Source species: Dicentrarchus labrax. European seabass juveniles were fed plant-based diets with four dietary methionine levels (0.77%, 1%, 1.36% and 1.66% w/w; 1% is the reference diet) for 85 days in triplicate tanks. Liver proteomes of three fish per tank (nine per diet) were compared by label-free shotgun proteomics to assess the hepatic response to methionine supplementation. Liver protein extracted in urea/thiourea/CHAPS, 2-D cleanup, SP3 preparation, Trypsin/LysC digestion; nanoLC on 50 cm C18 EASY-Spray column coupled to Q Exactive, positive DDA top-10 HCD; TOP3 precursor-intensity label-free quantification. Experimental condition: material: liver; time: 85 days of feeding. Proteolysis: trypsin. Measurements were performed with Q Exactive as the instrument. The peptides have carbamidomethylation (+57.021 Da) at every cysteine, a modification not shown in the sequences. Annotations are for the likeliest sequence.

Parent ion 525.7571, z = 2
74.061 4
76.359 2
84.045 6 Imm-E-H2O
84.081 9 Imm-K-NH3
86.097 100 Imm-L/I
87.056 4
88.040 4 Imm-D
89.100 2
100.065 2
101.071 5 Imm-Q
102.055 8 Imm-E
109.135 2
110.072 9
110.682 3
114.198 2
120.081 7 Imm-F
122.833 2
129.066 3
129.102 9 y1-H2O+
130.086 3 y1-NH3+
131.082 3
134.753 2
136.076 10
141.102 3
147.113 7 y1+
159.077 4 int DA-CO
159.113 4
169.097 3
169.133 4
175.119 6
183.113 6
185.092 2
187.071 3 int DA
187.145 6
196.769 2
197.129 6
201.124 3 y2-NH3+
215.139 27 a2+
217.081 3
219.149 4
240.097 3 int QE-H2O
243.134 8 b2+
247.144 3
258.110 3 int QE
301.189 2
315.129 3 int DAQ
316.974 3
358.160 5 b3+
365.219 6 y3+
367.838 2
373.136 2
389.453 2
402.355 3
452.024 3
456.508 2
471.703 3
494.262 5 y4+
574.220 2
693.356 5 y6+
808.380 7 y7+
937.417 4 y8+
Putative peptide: LEDAQEFAK (confidence 0.99)
Modified residues: none
Calculated monoisotopic mass: 1049.5029 Da
Error: -3.1 ppm
Explained intensity: 66%
Bonds covered: 6 of 8
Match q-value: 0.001
From protein: Trans-1,2-dihydrobenzene-1,2-diol dehydrogenase (dhdh.2, A0A8P4K8B3)
Species: Dicentrarchus labrax
Observed mass: 1049.500 Da